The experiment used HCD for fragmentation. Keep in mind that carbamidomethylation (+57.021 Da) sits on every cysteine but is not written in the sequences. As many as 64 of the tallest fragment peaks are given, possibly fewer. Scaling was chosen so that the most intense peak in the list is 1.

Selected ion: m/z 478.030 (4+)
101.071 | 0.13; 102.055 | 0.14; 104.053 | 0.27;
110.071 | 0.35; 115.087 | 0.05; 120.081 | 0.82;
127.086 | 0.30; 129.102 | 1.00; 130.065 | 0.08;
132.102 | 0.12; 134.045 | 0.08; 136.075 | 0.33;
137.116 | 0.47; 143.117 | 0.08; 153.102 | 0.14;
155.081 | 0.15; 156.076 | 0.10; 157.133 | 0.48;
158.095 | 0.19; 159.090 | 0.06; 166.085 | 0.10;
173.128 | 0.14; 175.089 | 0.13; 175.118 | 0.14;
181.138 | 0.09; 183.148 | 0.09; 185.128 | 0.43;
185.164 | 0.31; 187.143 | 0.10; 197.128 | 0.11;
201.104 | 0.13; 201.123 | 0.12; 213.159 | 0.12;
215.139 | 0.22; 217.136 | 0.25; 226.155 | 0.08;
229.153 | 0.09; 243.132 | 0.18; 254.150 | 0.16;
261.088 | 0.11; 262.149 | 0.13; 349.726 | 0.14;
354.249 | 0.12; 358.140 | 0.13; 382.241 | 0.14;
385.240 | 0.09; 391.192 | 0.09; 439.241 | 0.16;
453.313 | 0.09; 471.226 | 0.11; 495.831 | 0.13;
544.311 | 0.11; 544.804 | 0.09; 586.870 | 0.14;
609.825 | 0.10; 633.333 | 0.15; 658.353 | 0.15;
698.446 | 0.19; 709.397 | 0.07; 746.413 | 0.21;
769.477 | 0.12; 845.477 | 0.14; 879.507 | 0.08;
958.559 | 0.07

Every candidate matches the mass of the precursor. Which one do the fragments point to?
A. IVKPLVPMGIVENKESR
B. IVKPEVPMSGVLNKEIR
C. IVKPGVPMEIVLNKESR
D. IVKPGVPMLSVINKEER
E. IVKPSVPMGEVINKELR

Answer: C

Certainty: 0.99
Marked peaks: 175.12 y1, 262.15 y2, 391.19 y3, 633.33 y5, 746.41 y6, 845.48 y7, 958.56 y8, 544.31 y9^2, 609.83 y10^2, 658.35 y11^2, 439.24 y11^3, 213.16 b2, 158.10 y1-NH3, 185.16 a2, 254.15 int PGV, 358.14 int PME, 382.24 int VKPG, 471.23 int PMEI, 102.06 E immonium, 104.05 M immonium